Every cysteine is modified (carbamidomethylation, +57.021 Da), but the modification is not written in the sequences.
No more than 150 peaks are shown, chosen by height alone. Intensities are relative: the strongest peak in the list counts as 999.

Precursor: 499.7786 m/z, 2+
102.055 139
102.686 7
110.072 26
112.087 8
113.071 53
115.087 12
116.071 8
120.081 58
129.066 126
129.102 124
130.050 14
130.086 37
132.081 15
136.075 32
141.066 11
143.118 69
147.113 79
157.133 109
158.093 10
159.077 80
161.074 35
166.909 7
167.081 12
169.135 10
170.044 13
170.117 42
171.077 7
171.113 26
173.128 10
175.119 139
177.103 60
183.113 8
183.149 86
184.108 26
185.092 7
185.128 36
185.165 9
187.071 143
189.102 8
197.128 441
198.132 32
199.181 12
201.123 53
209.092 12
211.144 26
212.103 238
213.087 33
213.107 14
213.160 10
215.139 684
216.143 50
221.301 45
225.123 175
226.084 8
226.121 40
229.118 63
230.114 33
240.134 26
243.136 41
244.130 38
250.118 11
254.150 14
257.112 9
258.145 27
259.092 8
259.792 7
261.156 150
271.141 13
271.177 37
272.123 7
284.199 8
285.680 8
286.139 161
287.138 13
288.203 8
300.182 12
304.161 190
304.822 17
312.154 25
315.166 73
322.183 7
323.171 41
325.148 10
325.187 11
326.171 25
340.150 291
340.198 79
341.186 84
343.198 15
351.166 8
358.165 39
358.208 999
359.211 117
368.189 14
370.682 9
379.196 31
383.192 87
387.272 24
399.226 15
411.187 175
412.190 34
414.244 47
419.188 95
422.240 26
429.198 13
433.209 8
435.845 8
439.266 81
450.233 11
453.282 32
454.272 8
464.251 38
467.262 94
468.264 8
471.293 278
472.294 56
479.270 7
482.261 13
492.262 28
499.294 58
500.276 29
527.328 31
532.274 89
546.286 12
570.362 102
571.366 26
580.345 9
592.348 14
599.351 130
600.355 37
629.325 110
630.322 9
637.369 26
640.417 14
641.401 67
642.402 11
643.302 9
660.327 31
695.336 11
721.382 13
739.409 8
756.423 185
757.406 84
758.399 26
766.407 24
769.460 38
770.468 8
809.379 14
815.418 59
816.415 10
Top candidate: EIDAVLPNK (high, 99%)
Matched intensity: 59%
Cleavages seen: 7 of 8
Neutral mass: 997.543 Da
Assigned peaks: y3 (358.208), a2 (215.139), b3-H2O (340.150), y4 (471.293), int(PN) (212.103), y7 (756.423), b2-H2O (225.123), b4-H2O (411.187), int(DAV) (286.139), y2 (261.156), int(DA) (187.071), a1 (102.055), y1-H2O (129.102), y3 M+1 (359.211), y5 (570.362), int(LP-CO) (183.149), y3-NH3 (341.186), int(DA-CO) (159.077), y3-H2O (340.198), y1 (147.113), int(AV-CO) (143.118), y6 (641.401), int(ID) (229.118), y4 M+1 (472.294), int(ID-CO) (201.123), a2 M+1 (216.143), b2 (243.136), b3 (358.165), y2-NH3 (244.130), y1-NH3 (130.086), b4-H2O M+1 (412.190), y4-H2O (453.282), int(LP) (211.144), y5 M+1 (571.366), int(AV) (171.113), int(PN-CO) (184.108), int(IDAV) (399.226), int(PN) M+1 (213.107), b4 (429.198), int(LPN) (325.187), y6 M+1 (642.402), int(VL) (213.160), int(VL-CO) (185.165), y4-NH3 (454.272), y7-NH3 (739.409), y5^2 (285.680), int(AVL) (284.199)

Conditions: Sample: Homo sapiens. Conditions of this sample: material: liver tissue; method: LC-MS/MS, Q Exactive HF. Tandem mass spectra were obtained by HCD.